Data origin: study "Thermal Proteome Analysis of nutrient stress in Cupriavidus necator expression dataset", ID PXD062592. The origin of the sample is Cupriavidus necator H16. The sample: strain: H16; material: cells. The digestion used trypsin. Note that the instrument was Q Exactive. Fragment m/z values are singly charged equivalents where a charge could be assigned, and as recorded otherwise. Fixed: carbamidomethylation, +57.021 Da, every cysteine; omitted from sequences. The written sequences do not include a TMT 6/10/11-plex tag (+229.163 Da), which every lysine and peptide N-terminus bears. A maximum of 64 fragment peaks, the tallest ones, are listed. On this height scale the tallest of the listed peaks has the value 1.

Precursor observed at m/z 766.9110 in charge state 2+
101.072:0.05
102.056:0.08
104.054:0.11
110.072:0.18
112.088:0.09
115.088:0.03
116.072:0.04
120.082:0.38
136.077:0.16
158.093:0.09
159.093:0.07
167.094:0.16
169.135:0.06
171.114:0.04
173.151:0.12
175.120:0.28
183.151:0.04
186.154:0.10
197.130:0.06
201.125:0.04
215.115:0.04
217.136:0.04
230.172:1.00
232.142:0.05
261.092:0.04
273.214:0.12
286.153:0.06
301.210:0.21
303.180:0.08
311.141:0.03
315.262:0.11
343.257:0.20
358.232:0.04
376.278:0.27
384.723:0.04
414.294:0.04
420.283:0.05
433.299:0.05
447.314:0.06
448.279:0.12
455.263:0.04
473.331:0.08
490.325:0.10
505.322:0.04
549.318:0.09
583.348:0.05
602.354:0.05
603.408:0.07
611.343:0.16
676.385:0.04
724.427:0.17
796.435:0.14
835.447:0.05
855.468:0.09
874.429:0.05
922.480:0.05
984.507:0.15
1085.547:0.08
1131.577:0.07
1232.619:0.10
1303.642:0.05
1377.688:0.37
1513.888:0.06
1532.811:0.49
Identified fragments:
mz,ion
102.056,imm E
104.054,imm M
112.088,imm R-NH3
120.082,imm F
136.077,imm Y
158.093,y1-NH3
175.120,y1
215.115,y2-NH3
230.172,whole tag
232.142,y2
273.214,a1
286.153,y3-NH3
301.210,b1
303.180,y3
420.283,a2
448.279,b2
549.318,y5
583.348,a3
611.343,b3
724.427,b4
855.468,b5
922.480,y8
984.507,b6
1085.547,y9
1131.577,b7
1232.619,y10
Best candidate: AFYIMEFVAGR (near certain, 99%)
Calculated monoisotopic mass: 1531.8060 Da | Share of listed intensity explained: 52% | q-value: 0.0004 | Measured neutral mass: 1531.807 Da